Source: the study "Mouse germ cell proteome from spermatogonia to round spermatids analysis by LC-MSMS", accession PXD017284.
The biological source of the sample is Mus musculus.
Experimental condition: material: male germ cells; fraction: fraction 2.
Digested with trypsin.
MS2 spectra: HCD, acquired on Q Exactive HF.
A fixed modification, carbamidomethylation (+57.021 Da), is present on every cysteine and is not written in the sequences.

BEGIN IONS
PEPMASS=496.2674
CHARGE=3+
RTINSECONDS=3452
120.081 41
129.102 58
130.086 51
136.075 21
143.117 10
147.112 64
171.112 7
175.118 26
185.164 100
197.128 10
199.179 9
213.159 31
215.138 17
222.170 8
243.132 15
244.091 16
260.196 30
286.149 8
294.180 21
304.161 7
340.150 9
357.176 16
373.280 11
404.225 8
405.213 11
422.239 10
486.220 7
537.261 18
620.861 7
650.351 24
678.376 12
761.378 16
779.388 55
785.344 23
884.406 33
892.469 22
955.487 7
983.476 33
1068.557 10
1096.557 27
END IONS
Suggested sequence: MN[Deamidated]SDRVPDVVLIK, highly likely
Molecular formula: C64H111N17O21S | Theoretical neutral mass: 1485.7861 Da | Intensity explained: 26% | Cleavages seen: 5 of 12 | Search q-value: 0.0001 | Protein: 60S ribosomal export protein NMD3 (Nmd3, Q99L48) | Location: 393-405 | Observed mass: 1485.780 Da
Annotated peaks: y1 (147.112); y2 (260.196); y3 (373.280); y11(2+) (620.861); y12(2+) (678.376); y1-H2O (129.102); y1-NH3 (130.086)